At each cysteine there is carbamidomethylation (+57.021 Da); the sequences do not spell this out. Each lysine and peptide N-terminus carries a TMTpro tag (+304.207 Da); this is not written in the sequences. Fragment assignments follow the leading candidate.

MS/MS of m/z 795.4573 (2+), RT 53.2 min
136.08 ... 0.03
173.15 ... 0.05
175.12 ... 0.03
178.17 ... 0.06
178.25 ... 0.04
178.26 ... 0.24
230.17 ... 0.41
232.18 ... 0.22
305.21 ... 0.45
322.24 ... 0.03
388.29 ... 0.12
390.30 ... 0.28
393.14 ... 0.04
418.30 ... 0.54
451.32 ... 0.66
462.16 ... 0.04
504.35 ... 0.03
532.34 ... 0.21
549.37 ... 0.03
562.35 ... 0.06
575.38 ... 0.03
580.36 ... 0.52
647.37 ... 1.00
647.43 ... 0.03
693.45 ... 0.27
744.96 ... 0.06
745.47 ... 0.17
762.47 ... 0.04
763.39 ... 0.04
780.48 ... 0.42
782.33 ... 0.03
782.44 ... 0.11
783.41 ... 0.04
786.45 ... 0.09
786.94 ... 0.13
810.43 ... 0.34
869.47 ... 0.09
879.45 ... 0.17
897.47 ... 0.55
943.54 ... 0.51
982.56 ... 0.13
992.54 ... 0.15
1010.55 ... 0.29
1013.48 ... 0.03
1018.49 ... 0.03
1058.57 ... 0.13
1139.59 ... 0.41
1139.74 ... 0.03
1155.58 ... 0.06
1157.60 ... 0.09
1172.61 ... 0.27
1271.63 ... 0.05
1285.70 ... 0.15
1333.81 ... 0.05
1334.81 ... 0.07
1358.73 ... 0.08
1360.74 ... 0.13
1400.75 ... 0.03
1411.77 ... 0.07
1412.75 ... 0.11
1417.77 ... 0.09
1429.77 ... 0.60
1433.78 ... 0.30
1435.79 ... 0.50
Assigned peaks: {"451.32": "y1+ +K", "580.36": "y2+ +E", "693.45": "y3+ +I", "780.48": "y4+ +S", "943.54": "y5+ +Y", "1058.57": "y6+ +D", "1172.61": "y7+ +N", "418.30": "b1+ +L", "532.34": "b2+ +N", "647.37": "b3+ +D", "810.43": "b4+ +Y", "897.47": "b5+ +S", "1010.55": "b6+ +I", "1139.59": "b7+ +E", "562.35": "y2-H2O+", "762.47": "y4-H2O+", "1155.58": "y7-NH3+", "879.45": "b5-H2O+", "992.54": "b6-H2O+", "390.30": "a1+", "504.35": "a2+", "782.44": "a4+", "869.47": "a5+", "982.56": "a6+", "786.45": "precursor-H2O++", "786.94": "precursor-NH3++", "393.14": "int(NDY)", "136.08": "Imm-Y", "305.21": "whole tag"}
Best match: LNDYSIEK, probability 99%
Molecular formula: C59[13C]14H118N12[15N]4O22; Precursor mass error: +2.7 ppm; Explained intensity: 66%; Bonds covered: 7 of 7; Source protein: Titin (Ttn, A2ASS6); Location: 8762-8769; Organism: Mus musculus

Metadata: Sample species: Mus musculus. The protease here was trypsin. The fragmentation method was HCD, and the measurements were made on Orbitrap Fusion Lumos.